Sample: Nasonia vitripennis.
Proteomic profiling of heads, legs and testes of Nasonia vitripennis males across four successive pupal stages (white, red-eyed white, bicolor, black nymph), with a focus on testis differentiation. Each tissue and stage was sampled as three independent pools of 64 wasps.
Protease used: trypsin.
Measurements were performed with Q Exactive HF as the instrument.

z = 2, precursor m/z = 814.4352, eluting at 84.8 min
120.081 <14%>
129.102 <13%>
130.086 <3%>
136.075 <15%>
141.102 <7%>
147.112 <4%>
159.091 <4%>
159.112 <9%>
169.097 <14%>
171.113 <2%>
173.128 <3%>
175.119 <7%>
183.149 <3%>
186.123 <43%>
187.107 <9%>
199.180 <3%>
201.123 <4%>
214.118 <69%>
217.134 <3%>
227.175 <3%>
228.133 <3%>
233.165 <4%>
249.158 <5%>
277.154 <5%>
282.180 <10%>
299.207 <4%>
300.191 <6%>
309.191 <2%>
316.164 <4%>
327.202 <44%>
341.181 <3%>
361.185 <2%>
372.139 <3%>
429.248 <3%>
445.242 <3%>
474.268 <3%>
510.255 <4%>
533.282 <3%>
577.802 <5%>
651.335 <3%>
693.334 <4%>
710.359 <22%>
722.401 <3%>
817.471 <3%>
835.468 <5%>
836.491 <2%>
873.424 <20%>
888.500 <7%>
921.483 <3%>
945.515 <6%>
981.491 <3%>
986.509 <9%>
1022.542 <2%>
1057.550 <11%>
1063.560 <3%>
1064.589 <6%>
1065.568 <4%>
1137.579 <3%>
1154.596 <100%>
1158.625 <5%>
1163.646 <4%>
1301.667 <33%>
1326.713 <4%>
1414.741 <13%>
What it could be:
- NVIFPAIYPYFQR, probability 99%
Calculated mass: 1626.8558 Da | Error: -0.0 ppm | Share of listed intensity explained: 76% | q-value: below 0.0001 | Protein match: Uncharacterized protein (A0A7M7Q3P4) | Residues: 1043-1055 | Taxon: Nasonia vitripennis | Measured neutral mass: 1626.856 Da | Order taken from the database: N1-V2, P9-Q12
Assigned peaks: 1154.596 [y9] | 214.118 [b2] | 327.202 [b3] | 186.123 [a2] | 1301.667 [y10] | 710.359 [y5] | 873.424 [y6] | 136.075 [immonium Y] | 120.081 [immonium F] | 169.097 [internal PA] | 1414.741 [y11] | 1057.550 [y8] | 282.180 [internal PAI] | 986.509 [y7] | 141.102 [internal PA-CO] | 175.119 [y1] | 249.158 [internal IY-CO] | 277.154 [internal IY] | 577.802 [y9^2+] | 299.207 [a3] | 316.164 [internal FPA] | 693.334 [y5-NH3] | 429.248 [internal IFPA] | 474.268 [b4] | 1137.579 [y9-NH3] | 445.242 [internal PAIY] | 651.335 [y10^2+] | 309.191 [b3-H2O]